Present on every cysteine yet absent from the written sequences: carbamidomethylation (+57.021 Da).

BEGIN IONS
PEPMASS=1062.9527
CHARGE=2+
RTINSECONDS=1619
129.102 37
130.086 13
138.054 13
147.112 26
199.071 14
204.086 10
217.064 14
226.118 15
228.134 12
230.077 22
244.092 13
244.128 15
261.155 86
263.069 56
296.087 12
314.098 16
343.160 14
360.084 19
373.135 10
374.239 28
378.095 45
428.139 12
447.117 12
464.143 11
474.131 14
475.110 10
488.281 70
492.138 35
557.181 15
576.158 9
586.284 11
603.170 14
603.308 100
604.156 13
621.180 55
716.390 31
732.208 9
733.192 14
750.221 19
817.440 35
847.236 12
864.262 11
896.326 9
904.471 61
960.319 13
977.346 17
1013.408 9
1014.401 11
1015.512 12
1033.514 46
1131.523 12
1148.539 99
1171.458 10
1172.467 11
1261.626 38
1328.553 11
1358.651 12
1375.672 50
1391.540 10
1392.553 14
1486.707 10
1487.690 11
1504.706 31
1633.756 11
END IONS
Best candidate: M[+15.9949]DDNEENLDESTIDNLNK
Probability: 99%
Modifications: oxidation on M1 | Theoretical neutral mass: 2123.8801 Da | Precursor error: +5.1 ppm | Explained intensity: 88% | From protein: Glutaminyl-peptide cyclotransferase (QPCT, Q16769) | Position in protein: 332-349 | Taxon: Homo sapiens | Measured neutral mass: 2123.891 Da | Order taken from the database: M1-D2
Fragment annotation: 129.102 is y1-H2O | 130.086 is y1-NH3 | 147.112 is y1 | 199.071 is b2-CH4SO | 228.134 is int NL | 230.077 is int DN | 244.092 is int NE | 244.128 is y2-NH3 | 261.155 is y2 | 263.069 is b2 | 314.098 is b3-CH4SO | 343.160 is int NLD | 360.084 is b3-H2O | 373.135 is int NEE | 374.239 is y3 | 378.095 is b3 | 428.139 is b4-CH4SO | 464.143 is a4 | 474.131 is b4-H2O | 475.110 is b4-NH3 | 488.281 is y4 | 492.138 is b4 | 557.181 is b5-CH4SO | 586.284 is y5-NH3 | 603.170 is b5-H2O | 603.308 is y5 | 604.156 is b5-NH3 | 621.180 is b5 | 716.390 is y6 | 732.208 is b6-H2O | 733.192 is b6-NH3 | 750.221 is b6 | 817.440 is y7 | 847.236 is b7-NH3 | 864.262 is b7 | 904.471 is y8 | 960.319 is b8-NH3 | 977.346 is b8 | 1033.514 is y9 | 1131.523 is y10-NH3 | 1148.539 is y10 | 1261.626 is y11 | 1358.651 is y12-NH3 | 1375.672 is y12 | 1486.707 is y13-H2O | 1487.690 is y13-NH3 | 1504.706 is y13 | 1633.756 is y14

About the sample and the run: Species: Homo sapiens. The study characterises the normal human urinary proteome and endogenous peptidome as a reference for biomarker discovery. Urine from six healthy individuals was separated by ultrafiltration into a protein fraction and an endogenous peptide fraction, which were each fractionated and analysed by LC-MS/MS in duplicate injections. Sample details: material: urine; clinical group: healthy; extract: protein fraction (ultrafiltration retentate, digested); fraction: fraction 3-5; method: LC-MS/MS, Q Exactive. For these spectra the fragmentation method was HCD.